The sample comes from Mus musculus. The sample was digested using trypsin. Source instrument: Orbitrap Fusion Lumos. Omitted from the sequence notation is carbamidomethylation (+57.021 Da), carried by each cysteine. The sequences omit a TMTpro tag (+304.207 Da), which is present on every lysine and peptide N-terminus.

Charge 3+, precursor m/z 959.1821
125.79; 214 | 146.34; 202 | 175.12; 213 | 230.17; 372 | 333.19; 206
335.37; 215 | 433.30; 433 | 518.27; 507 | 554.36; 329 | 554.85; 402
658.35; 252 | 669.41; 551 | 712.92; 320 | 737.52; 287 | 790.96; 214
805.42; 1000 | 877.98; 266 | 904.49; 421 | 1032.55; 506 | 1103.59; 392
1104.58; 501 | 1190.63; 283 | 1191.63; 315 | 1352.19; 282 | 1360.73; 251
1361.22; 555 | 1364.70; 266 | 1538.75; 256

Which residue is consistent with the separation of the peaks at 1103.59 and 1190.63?
The interval measures 87.04 and matches serine (S), residue mass 87.03.

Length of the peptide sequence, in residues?
Number of residues: 23.

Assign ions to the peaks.
ion	m/z
y1 +R	175.12
y3 +AS	333.19
y5 +GQ	518.27
y8 +STV	805.42
y9 +V	904.49
y10 +Q	1032.55
y11 +A	1103.59
y12 +S	1190.63
y14 +SS	1364.70
y16 +SS	1538.75
b1 +K	737.52
b3^2 +GA	433.30
b5^2 +LE	554.36
b7^2 +TE	669.41
b8^2 +S	712.92
b10-18^2	790.96
b12-18^2	877.98
y12 M+1	1191.63

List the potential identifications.
KGALETESSSSSAQVSTVGQASR
Probability correct: 99%

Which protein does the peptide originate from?
Trinucleotide repeat-containing gene 6B protein (Tnrc6b, Q8BKI2), residues 359 to 381.

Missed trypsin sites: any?
n = 1; after K1.